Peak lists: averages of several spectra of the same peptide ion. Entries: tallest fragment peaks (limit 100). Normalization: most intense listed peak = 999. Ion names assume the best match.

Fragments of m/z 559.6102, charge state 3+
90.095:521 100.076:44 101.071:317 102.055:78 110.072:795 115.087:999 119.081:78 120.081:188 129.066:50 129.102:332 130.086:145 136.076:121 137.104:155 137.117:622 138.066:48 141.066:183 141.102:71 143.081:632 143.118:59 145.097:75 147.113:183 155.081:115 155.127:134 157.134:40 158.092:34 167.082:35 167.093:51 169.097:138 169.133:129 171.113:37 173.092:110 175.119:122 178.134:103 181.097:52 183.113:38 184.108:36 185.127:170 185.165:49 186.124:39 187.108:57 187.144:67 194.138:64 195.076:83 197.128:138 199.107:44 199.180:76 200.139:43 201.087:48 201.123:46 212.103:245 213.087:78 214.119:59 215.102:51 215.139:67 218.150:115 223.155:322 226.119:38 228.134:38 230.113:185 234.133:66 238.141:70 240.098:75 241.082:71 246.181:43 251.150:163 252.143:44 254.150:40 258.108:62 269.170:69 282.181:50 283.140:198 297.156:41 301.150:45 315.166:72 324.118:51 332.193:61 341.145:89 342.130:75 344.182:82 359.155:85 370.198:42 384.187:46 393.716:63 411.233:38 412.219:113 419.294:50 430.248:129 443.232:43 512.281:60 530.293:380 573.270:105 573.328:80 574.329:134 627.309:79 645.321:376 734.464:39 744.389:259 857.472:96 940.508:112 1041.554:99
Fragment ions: 147.113 is y1 | 218.150 is y2 | 332.193 is y3 | 530.293 is y5 | 645.321 is y6 | 744.389 is y7 | 857.472 is y8 | 143.081 is b2 | 214.119 is b3 | 315.166 is b4 | 129.102 is y1-H2O | 130.086 is y1-NH3 | 200.139 is y2-H2O | 201.123 is y2-NH3 | 411.233 is y4-H2O | 412.219 is y4-NH3 | 512.281 is y5-H2O | 627.309 is y6-H2O | 940.508 is y9-H2O | 1041.554 is y10-CH4SO | 297.156 is b4-H2O | 115.087 is a2 | 186.124 is a3 | 283.140 is int PNA | 301.150 is int ATQ | 341.145 is int TQE-H2O | 359.155 is int TQE | 384.187 is int TPNA | 101.071 is immonium Q | 102.055 is immonium E
Likeliest peptide: AAATQEM(ox)TLVDTPNAK
Posterior probability: 99%
Lower-ranked matches: -
Elemental formula: C69H117N19O27S | Protein match: Proline--tRNA ligase (proS, P16659) | Residues: 246-261 | Protein's organism: Escherichia coli

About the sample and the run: Sample species: Escherichia coli. The fragments were produced by HCD.